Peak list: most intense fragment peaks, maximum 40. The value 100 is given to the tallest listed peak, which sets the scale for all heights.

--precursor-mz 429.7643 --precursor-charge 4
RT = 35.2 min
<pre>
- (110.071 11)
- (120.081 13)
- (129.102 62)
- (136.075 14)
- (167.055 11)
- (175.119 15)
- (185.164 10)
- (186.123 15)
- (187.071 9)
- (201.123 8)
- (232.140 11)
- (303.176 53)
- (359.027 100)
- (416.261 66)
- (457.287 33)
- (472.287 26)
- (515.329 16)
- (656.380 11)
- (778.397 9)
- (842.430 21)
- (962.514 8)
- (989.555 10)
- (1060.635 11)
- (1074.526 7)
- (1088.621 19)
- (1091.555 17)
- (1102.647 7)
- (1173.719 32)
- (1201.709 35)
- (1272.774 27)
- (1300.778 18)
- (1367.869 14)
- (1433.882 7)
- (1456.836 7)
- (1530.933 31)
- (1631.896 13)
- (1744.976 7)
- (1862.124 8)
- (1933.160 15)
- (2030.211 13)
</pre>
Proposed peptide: GKFM[Oxidation]KPGKVVLVLAGR (prob. 0.90); or GKFMKP[Oxidation]GKVVLVLAGR (prob. 0.05)
Same sequence; the site is what is uncertain.
PTMs: oxidation on M4; Molecular formula: C79H138N22O18S; Calculated monoisotopic mass: 1715.0280 Da; Explained intensity: 38%; Bond coverage: 8 of 15; From protein: Large ribosomal subunit protein eL27 (Rpl27, P61358); Protein positions: 2-17; Species: Mus musculus
Fragment ions for the leading candidate:
<pre>
- (110.071 11) <unassigned>
- (120.081 13) <imm(F)>
- (129.102 62) <unassigned>
- (136.075 14) <unassigned>
- (167.055 11) <unassigned>
- (175.119 15) <y1>
- (185.164 10) <unassigned>
- (186.123 15) <b2>
- (187.071 9) <unassigned>
- (201.123 8) <unassigned>
- (232.140 11) <y2>
- (303.176 53) <y3>
- (359.027 100) <unassigned>
- (416.261 66) <y4>
- (457.287 33) <unassigned>
- (472.287 26) <unassigned>
- (515.329 16) <y5>
- (656.380 11) <unassigned>
- (778.397 9) <unassigned>
- (842.430 21) <unassigned>
- (962.514 8) <unassigned>
- (989.555 10) <b9>
- (1060.635 11) <a10>
- (1074.526 7) <unassigned>
- (1088.621 19) <b10>
- (1091.555 17) <unassigned>
- (1102.647 7) <unassigned>
- (1173.719 32) <a11>
- (1201.709 35) <b11>
- (1272.774 27) <unassigned>
- (1300.778 18) <b12>
- (1367.869 14) <unassigned>
- (1433.882 7) <unassigned>
- (1456.836 7) <unassigned>
- (1530.933 31) <unassigned>
- (1631.896 13) <unassigned>
- (1744.976 7) <unassigned>
- (1862.124 8) <unassigned>
- (1933.160 15) <unassigned>
- (2030.211 13) <unassigned>
</pre>

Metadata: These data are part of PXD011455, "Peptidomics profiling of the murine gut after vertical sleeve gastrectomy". Derived from Mus musculus. Sample conditions: extract: 80% acetonitrile supernatant, HLB solid phase extraction, reduced and alkylated peptides. The workflow contained no protease digestion step. Tandem mass spectra were obtained on Q Exactive.